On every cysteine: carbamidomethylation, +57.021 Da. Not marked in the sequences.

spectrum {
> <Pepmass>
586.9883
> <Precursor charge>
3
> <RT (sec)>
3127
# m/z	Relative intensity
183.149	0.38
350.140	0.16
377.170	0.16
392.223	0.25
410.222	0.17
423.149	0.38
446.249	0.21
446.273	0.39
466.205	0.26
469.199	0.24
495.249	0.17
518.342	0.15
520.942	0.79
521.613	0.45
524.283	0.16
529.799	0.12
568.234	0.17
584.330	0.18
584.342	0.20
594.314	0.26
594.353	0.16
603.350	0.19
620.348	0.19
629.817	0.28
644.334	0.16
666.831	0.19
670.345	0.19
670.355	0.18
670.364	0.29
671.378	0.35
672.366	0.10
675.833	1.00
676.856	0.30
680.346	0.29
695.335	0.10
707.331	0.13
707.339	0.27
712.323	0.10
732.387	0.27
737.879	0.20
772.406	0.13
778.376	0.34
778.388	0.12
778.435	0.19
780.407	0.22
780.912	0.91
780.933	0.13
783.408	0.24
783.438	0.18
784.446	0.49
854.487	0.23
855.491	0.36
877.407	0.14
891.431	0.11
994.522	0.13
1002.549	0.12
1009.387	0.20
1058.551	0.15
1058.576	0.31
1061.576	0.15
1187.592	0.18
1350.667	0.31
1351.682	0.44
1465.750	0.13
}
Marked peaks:
ion	m/z
y4	446.27
y6 +SH	670.36
y7^2 +L	392.22
y8 +A	854.49
y10 +GF	1058.58
y11^2 +E	594.31
y13^2 +IY	732.39
y14^2 +P	780.91
y14^3	520.94
y14-NH3^2	772.41
internal-PIYEGF	707.34
Top candidate: VVPIYEGFALSHAISR (prob. 99%)
Modifications: none; Elemental formula: C82H127N21O22; Calculated monoisotopic mass: 1757.9465 Da; Error: -1.9 ppm; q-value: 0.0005; Termini: one end was not made by the enzyme; Order taken from the database: I4-Y5, G7-F8, S11-H12, A13-R16

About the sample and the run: The sample under study is from Candidatus Lokiarchaeum ossiferum. The sample: material: formaldehyde-crosslinked cell lysate; treatment: anti-Lokiactin antibody pull-down; extract: immunoprecipitation, on-bead digest. Peptides were produced with trypsin as the protease. Measurements were performed with timsTOF HT as the instrument.